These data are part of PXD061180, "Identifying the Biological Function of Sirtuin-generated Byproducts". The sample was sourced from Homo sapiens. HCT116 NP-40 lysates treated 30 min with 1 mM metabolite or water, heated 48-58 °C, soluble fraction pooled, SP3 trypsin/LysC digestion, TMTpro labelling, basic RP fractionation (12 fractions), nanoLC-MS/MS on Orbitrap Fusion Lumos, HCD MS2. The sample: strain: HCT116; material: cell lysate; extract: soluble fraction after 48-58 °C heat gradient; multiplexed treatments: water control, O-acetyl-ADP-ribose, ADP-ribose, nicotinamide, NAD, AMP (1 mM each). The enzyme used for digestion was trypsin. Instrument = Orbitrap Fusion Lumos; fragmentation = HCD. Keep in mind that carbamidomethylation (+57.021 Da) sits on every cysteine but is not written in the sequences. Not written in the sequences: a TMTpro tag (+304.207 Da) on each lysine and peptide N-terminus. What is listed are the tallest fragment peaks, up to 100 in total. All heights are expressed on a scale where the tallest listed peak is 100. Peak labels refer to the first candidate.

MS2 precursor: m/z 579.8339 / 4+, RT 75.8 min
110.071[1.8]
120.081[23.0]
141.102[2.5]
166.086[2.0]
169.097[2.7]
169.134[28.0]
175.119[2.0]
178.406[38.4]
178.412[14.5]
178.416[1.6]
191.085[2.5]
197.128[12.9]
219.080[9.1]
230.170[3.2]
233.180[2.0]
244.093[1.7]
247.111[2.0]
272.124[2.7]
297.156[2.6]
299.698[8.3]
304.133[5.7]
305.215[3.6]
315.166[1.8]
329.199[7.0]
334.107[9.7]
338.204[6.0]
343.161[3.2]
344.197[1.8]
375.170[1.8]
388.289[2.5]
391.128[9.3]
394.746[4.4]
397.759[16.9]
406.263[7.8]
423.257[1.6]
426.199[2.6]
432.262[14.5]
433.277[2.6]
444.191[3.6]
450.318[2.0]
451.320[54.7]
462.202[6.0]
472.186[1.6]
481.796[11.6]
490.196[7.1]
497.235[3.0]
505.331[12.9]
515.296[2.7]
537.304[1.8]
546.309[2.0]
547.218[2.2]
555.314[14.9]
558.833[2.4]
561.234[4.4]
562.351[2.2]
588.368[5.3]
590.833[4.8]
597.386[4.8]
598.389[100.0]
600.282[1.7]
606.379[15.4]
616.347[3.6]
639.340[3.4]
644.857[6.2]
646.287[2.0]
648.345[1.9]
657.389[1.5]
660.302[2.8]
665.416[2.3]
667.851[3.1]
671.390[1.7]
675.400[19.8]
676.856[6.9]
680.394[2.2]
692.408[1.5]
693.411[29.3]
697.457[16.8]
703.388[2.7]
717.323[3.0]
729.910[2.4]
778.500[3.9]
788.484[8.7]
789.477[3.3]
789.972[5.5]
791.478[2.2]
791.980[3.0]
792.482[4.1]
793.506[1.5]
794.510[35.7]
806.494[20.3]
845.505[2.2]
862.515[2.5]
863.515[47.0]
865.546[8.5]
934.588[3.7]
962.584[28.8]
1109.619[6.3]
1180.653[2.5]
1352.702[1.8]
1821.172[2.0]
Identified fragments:
* 451.320 = y1
* 598.389 = y2
* 299.698 = y2^2
* 697.457 = y3
* 794.510 = y4
* 397.759 = y4^2
* 865.546 = y5
* 433.277 = y5^2
* 406.263 = b1
* 505.331 = b2
* 606.379 = b3
* 693.411 = b4
* 806.494 = b5
* 863.515 = b6
* 962.584 = b7
* 1109.619 = b8
* 1180.653 = b9
* 1352.702 = b11
* 588.368 = b3-H2O
* 675.400 = b4-H2O
* 788.484 = b5-H2O
* 845.505 = b6-H2O
* 665.416 = a4
* 778.500 = a5
* 934.588 = a7
* 141.102 = int(AP-CO)
* 169.097 = int(AP)
* 169.134 = int(PV-CO)
* 191.085 = int(M(+15.99)A-CO)
* 197.128 = int(PV)
* 219.080 = int(M(+15.99)A)
* 244.093 = int(ADG)
* 247.111 = int(VM(+15.99))
* 272.124 = int(DGV)
* 304.133 = int(GVM(+15.99))
* 334.107 = int(M(+15.99)AD)
* 343.161 = int(ADGV)
* 344.197 = int(PVF)
* 375.170 = int(GVM(+15.99)A)
* 391.128 = int(M(+15.99)ADG)
* 120.081 = imm(F)
* 305.215 = intact tag
Possible sequences:
  TVTSLGVM(+15.99)ADGVAPVFK | 99%
Error: +0.4 ppm; Matched intensity: 70%; From protein: WW domain-binding protein 4 (WBP4, O75554); Order not shown by the fragments: D10-G11